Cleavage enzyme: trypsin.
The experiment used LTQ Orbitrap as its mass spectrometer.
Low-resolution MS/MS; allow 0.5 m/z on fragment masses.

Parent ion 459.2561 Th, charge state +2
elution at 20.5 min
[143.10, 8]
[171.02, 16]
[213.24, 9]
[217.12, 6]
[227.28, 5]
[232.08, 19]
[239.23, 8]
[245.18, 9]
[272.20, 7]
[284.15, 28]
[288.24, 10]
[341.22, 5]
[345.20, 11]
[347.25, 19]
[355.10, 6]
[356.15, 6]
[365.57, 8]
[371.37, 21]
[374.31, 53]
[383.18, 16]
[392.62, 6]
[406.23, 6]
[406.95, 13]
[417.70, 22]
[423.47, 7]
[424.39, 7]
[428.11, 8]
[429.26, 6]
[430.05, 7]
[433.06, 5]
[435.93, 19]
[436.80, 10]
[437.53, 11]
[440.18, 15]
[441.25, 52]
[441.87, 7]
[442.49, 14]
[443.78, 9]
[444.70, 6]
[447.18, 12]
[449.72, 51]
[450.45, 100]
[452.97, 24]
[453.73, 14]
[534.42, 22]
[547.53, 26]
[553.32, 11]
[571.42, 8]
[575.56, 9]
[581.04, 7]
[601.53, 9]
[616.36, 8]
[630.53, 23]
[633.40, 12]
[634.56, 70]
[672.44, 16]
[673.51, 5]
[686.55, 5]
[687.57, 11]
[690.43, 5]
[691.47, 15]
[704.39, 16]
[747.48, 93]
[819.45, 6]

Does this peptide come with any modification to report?
No.

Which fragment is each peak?
232.08 (y2 +GR), 347.25 (y3 +D), 547.53 (y5 +SI), 634.56 (y6 +S), 747.48 (y7 +I), 374.31 (y7++), 171.02 (b2 +AV), 284.15 (b3 +I), 371.37 (b4 +S), 571.42 (b6 +SI), 686.55 (b7 +D), 616.36 (y6-H2O), 440.18 (b5-H2O), 553.32 (b6-H2O), 143.10 (a2), 450.45 (prec-H2O++)

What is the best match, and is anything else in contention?
AVISSIDGR [99%]